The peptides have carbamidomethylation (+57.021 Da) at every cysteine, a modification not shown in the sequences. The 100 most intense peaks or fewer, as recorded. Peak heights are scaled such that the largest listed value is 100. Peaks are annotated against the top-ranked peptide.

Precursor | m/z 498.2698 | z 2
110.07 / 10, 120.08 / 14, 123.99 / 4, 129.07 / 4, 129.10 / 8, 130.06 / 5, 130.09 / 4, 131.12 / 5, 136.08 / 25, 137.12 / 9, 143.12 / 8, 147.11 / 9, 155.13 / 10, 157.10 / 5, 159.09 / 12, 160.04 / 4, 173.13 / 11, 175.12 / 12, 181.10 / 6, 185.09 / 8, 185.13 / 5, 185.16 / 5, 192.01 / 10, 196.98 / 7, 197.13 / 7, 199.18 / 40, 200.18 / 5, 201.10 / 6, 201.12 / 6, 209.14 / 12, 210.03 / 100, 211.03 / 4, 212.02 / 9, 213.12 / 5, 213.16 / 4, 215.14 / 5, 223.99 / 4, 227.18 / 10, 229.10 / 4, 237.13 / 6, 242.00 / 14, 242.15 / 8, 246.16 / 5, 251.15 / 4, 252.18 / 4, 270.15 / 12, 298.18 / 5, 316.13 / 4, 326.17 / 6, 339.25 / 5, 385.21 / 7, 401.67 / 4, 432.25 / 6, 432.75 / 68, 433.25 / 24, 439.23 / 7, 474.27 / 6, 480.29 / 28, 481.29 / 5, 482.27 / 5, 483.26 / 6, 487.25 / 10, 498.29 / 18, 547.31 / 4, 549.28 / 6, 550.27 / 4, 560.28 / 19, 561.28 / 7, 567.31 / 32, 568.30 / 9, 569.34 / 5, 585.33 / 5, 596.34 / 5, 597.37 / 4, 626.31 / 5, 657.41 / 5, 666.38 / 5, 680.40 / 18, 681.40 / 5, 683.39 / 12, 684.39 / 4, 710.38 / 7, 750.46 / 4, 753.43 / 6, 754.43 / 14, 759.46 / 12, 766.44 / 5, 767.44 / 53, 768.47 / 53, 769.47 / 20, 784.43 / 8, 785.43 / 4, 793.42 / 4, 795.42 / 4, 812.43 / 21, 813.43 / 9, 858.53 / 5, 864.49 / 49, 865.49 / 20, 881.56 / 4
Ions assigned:
155.13 → y1 +K[+8.0142]
270.15 → y2 +D
480.29 → y4 +PI
680.40 → y6 +LS
767.44 → y7 +S
864.49 → y8 +P
432.75 → y8++
229.10 → b2 +MP
316.13 → b3 +S
137.12 → y1-H2O
201.10 → a2
298.18 → PSL internal
326.17 → PID internal
385.21 → PSLS internal
433.25 → y8++ isotope
481.29 → y4 isotope
681.40 → y6 isotope
865.49 → y8 isotope
Leading candidate: MPSLSPIDK[+8.0142], probability 0.99
Error: +0.2 ppm; Explained intensity: 29%; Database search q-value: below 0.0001; From protein: Unconventional myosin-Ib (MYO1B, O43795); Residues: 889-897; Organism: Homo sapiens; Stretches of unproven order: L4-S5, P6-I7

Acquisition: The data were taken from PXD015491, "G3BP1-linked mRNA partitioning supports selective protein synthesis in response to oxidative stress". Species: Homo sapiens. Conditions of this sample: strain: PC-3; material: cells; extract: streptavidin pull-down of APEX-biotinylated proteins; silac mix: light empty-vector APEX control and heavy APEX-G3BP1. Proteolytic enzyme: trypsin. Peptides were fragmented with HCD and the spectra were recorded on Orbitrap Fusion Lumos.